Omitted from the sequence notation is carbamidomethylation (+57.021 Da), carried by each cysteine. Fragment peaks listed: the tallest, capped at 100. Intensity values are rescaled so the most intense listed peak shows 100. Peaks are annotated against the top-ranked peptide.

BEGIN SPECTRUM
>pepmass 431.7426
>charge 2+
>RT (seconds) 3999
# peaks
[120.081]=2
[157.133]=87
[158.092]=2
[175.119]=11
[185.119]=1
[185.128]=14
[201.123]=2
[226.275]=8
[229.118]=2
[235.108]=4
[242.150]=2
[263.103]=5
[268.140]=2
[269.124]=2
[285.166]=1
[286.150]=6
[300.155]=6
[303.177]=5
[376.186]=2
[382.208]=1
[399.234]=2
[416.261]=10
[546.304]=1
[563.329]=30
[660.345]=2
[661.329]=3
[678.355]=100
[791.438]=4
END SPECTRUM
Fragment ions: y1 +R (175.119), y2 +Q (303.177), y4 +LF (563.329), y5 +D (678.355), y6 +L (791.438), b2 +AL (185.128), b3 +D (300.155), y1-NH3 (158.092), y2-H2O (285.166), y2-NH3 (286.150), y4-NH3 (546.304), y5-H2O (660.345), y5-NH3 (661.329), a2 (157.133), internal-LD-CO (201.123), internal-LD (229.118), internal-DLF (376.186), imm(F) (120.081)
Peptide: ALDLFQR [75%]; alternatively ALDFLQR [20%]
Measured neutral mass: 861.471 Da

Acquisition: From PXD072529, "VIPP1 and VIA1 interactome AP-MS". Organisms in this study: Synechocystis sp. PCC 6803 and Chlamydomonas reinhardtii. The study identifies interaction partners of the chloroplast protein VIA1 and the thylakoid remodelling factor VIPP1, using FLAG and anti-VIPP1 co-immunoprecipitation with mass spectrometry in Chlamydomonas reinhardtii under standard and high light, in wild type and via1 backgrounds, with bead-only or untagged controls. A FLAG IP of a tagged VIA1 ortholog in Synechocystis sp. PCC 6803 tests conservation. Sample details: extract: co-immunoprecipitation eluate, in-gel trypsin digest. Proteins were cut into peptides with trypsin. Fragmentation = HCD.